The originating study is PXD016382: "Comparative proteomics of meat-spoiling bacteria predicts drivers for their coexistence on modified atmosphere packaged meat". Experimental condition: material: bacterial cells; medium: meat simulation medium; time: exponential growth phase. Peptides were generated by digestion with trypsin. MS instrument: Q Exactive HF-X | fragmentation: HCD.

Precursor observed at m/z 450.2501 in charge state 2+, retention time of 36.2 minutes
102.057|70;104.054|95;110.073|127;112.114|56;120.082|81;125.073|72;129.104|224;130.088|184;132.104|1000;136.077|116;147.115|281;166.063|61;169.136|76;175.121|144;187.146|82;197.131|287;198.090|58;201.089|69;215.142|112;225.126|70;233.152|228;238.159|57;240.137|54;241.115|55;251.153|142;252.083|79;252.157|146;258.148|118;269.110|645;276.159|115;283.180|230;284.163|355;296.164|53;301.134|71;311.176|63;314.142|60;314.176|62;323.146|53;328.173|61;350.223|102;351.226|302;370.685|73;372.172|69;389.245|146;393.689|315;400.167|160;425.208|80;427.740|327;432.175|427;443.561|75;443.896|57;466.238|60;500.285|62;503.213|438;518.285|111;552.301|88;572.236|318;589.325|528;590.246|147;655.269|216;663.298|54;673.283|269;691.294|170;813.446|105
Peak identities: {"102.057": "immonium E", "129.104": "y1-18", "130.088": "y1-17", "147.115": "y1", "198.090": "b2", "258.148": "y2-18", "276.159": "y2", "283.180": "a3", "311.176": "b3", "389.245": "y3", "518.285": "y4", "589.325": "y5"}
Putative peptide: NT(-h2o)IAELEK
P(correct): 85%
Molecular formula: C39H66N10O14
Theoretical neutral mass: 898.4760 Da
Precursor error: +10.7 ppm
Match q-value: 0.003
Measured neutral mass: 898.486 Da
Residues whose order the peaks leave open: N1-T2